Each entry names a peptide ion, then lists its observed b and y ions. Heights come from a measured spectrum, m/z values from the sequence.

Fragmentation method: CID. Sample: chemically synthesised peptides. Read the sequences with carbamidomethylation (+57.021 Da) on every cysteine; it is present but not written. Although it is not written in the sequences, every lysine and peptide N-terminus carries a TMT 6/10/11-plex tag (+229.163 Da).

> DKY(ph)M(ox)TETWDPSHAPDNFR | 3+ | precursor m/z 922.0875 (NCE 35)
1724.764(5) = b9
1442.645(2) = y12
1341.597(3) = y11
1322.610(2) = b6
1295.572(3) = b17²⁺
1222.037(1) = b16²⁺
1210.533(4) = y17²⁺
1165.016(14) = b15²⁺
1155.518(10) = y10
1107.503(1) = b14²⁺
1058.976(13) = b13²⁺
1040.491(72) = y9
1031.904(1) = y16²⁺
1023.458(12) = b12²⁺
954.928(1) = b11²⁺
945.485(2) = b3
943.438(3) = y8
910.389(10) = y15²⁺
862.886(100) = b9²⁺
856.406(9) = y7
836.871(3) = y14²⁺
805.372(5) = b8²⁺
786.347(2) = y13²⁺
721.826(6) = y12²⁺
719.347(13) = y6
712.333(8) = b7²⁺
702.455(2) = b2
671.302(5) = y11²⁺
661.809(5) = b6²⁺
648.310(22) = y5
578.263(1) = y10²⁺
551.257(1) = y4
546.764(2) = b4²⁺
520.749(9) = y9²⁺
473.246(1) = b3²⁺
472.223(1) = y8²⁺
436.230(14) = y3
428.707(3) = y7²⁺
360.177(1) = y6²⁺
345.197(5) = b1

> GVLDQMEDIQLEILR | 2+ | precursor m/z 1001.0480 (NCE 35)
1826.977(5) = b14
1714.904(7) = y14
1713.893(4) = b13
1615.836(15) = y13
1600.809(10) = b12
1502.752(17) = y12
1471.766(5) = b11
1387.725(47) = y11
1358.682(12) = b10
1259.666(16) = y10
1230.624(17) = b9
1128.626(14) = y9
1117.540(89) = b8
1002.513(5) = b7
884.556(100) = y7
873.470(16) = b6
857.956(3) = y14²⁺
771.472(9) = y6
742.430(24) = b5
643.414(5) = y5
614.371(88) = b4
530.330(4) = y4
500.295(3) = y8²⁺
499.344(14) = b3
401.287(7) = y3
386.260(17) = b2
287.192(4) = b1

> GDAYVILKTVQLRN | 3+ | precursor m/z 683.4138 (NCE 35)
1200.763(7) = y8
1087.678(5) = y7
961.556(7) = b7
881.525(11) = y13²⁺
880.540(23) = b12²⁺
848.472(18) = b6
823.998(100) = b11²⁺
788.493(2) = y11²⁺
759.968(30) = b10²⁺
735.387(30) = b5
730.421(14) = y6
710.434(27) = b9²⁺
706.961(9) = y10²⁺
659.910(50) = b8²⁺
657.427(11) = y9²⁺
636.319(20) = b4
629.373(5) = y5
600.885(9) = y8²⁺
544.343(9) = y7²⁺
530.305(7) = y4
473.256(5) = b3
402.246(34) = y3

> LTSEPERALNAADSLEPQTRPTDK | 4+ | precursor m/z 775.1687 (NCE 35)
1171.663(1) = y8
1127.082(2) = b19²⁺
1076.558(2) = b18²⁺
1028.547(3) = y17²⁺
993.029(3) = y16²⁺
964.002(68) = b16²⁺
936.487(6) = y15²⁺
919.140(19) = y23³⁺
908.133(48) = b23³⁺
899.481(10) = b15²⁺
886.472(10) = b6
885.458(8) = y22³⁺
879.465(6) = y14²⁺
869.791(2) = b22³⁺
856.447(2) = y21³⁺
845.504(1) = y5
843.947(9) = y13²⁺
842.939(10) = b14²⁺
813.433(68) = y20³⁺
808.428(9) = y12²⁺
803.757(16) = b20³⁺
799.423(61) = b13²⁺
757.429(3) = b5
750.915(58) = y11²⁺
741.909(14) = b12²⁺
738.068(23) = y18³⁺
707.399(4) = y10²⁺
706.391(5) = b11²⁺
689.403(13) = y4
686.034(1) = y17³⁺
670.872(1) = b10²⁺
660.377(27) = b4
650.857(4) = y9²⁺
613.851(4) = b9²⁺
586.335(100) = y8²⁺
562.967(1) = y13³⁺
557.309(1) = b8²⁺
531.334(3) = b3
521.790(4) = b7²⁺
491.303(2) = y2
473.780(2) = y6²⁺
444.302(2) = b2
423.256(1) = y5²⁺
376.276(19) = y1
345.205(1) = y4²⁺
343.254(3) = b1

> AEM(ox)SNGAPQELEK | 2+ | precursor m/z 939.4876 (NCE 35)
1502.699(14) = b12
1100.615(29) = y8
972.556(100) = y6
618.402(29) = y3
430.250(14) = b2
376.276(43) = y1

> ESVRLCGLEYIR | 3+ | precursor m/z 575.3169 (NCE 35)
1436.740(3) = b10
1273.677(2) = b9
1023.529(9) = y8
974.529(1) = b6
910.445(13) = y7
814.498(2) = b5
775.416(42) = b11²⁺
750.414(26) = y6
718.874(79) = b10²⁺
701.414(1) = b4
693.393(9) = y5
683.369(32) = y11²⁺
639.853(5) = y10²⁺
637.342(100) = b9²⁺
590.319(2) = y9²⁺
580.309(10) = y4
545.313(48) = b3
516.279(13) = b7²⁺
512.268(2) = y8²⁺
487.768(4) = b6²⁺
455.726(4) = y7²⁺
451.266(38) = y3
446.245(11) = b2
407.753(1) = b5²⁺
359.213(8) = b1
351.211(15) = b4²⁺
288.203(3) = y2
175.119(13) = y1

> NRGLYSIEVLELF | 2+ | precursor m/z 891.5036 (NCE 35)
1503.837(2) = b11
1374.794(3) = b10
1261.710(4) = b9
1162.642(4) = b8
1033.599(2) = b7
833.483(3) = b5
808.964(46) = b12²⁺
752.422(100) = b11²⁺
687.901(23) = b10²⁺
670.420(1) = b4
631.359(21) = b9²⁺
581.825(18) = b8²⁺
517.303(1) = b7²⁺

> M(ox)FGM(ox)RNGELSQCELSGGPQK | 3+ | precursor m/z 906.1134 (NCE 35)
1001.455(67) = b15²⁺
957.939(67) = b14²⁺
915.546(33) = y7
802.462(100) = y6
715.430(100) = y5
658.409(67) = y4
601.387(67) = y3
376.276(33) = y1

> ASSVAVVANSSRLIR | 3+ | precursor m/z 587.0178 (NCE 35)
1028.594(1) = b9
1015.601(2) = y9
916.532(3) = y8
914.551(4) = b8
845.495(3) = y7
843.514(8) = b7
792.967(100) = b14²⁺
744.445(45) = b6
736.425(54) = b13²⁺
731.452(14) = y6
729.923(28) = y14²⁺
686.407(10) = y13²⁺
679.883(28) = b12²⁺
645.377(53) = b5
644.420(5) = y5
642.891(6) = y12²⁺
593.357(2) = y11²⁺
574.340(17) = b4
557.388(4) = y4
508.304(4) = y9²⁺
475.271(5) = b3
458.770(5) = y8²⁺
423.251(3) = y7²⁺
401.287(5) = y3
388.239(3) = b2
366.230(3) = y6²⁺
322.714(2) = y5²⁺
301.207(4) = b1
288.203(3) = y2
175.119(7) = y1

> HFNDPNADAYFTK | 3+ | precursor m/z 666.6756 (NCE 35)
1374.628(1) = b10
1211.564(2) = b9
1158.599(2) = y8
1025.500(2) = b7
973.519(5) = y6
858.492(6) = y5
811.875(27) = b12²⁺
787.455(39) = y4
761.352(46) = b11²⁺
743.367(9) = b4
687.817(58) = b10²⁺
628.340(8) = b3
624.392(47) = y3
606.286(100) = b9²⁺
570.767(47) = b8²⁺
514.298(4) = b2
513.254(15) = b7²⁺
487.263(1) = y6²⁺
477.323(41) = y2
420.714(1) = b5²⁺
376.276(30) = y1
372.187(2) = b4²⁺

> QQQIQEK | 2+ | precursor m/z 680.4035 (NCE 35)
1002.578(100) = y6
984.531(64) = b6
874.520(21) = y5
855.489(32) = b5
746.461(42) = y4
727.430(38) = b4
633.377(59) = y3
614.346(53) = b3
505.318(36) = y2
501.793(1) = y6²⁺
486.287(37) = b2
437.763(5) = y5²⁺
376.276(75) = y1
373.734(3) = y4²⁺
358.229(27) = b1

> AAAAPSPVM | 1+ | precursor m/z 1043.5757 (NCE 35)
894.525(56) = b8
743.376(3) = y8
698.403(39) = b6
672.339(1) = y7
611.371(5) = b5
601.301(6) = y6
530.264(11) = y5
514.319(100) = b4
443.282(52) = b3
433.212(1) = y4
372.244(22) = b2
346.180(4) = y3
301.207(5) = b1

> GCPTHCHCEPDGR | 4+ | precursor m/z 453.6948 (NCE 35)
942.412(2) = b6
782.382(3) = b5
733.293(4) = y6
684.776(32) = b9²⁺
683.275(3) = y11²⁺
645.323(7) = b4
634.748(4) = y10²⁺
620.255(9) = b8²⁺
584.225(23) = y9²⁺
573.263(8) = y5
546.553(1) = b12³⁺
540.239(60) = b7²⁺
527.546(59) = b11³⁺
515.695(12) = y8²⁺
489.204(11) = b10³⁺
471.710(10) = b6²⁺
456.853(2) = b9³⁺
447.222(31) = b2
444.220(100) = y4
435.680(15) = y7²⁺
423.501(1) = y10³⁺
413.839(39) = b8³⁺
391.694(5) = b5²⁺
389.819(6) = y9³⁺
367.150(19) = y6²⁺
360.495(12) = b7³⁺
347.167(10) = y3
290.789(1) = y7³⁺
287.192(1) = b1
232.140(50) = y2
222.614(19) = y4²⁺

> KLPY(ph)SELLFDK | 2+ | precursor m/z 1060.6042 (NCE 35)
1744.933(48) = b10
1629.906(12) = b9
1533.780(45) = y10
1482.837(16) = b8
1420.696(100) = y9
1369.753(8) = b7
1323.644(16) = y8
1256.669(11) = b6
1127.627(2) = b5
1080.614(3) = y7
1040.595(3) = b4
993.582(6) = y6
872.970(12) = b10²⁺
864.539(15) = y5
815.457(2) = b9²⁺
767.394(2) = y10²⁺
751.455(12) = y4
741.922(6) = b8²⁺
700.512(100) = b2
685.380(3) = b7²⁺
638.371(20) = y3
628.838(2) = b6²⁺
587.428(97) = b1
491.303(10) = y2
376.276(49) = y1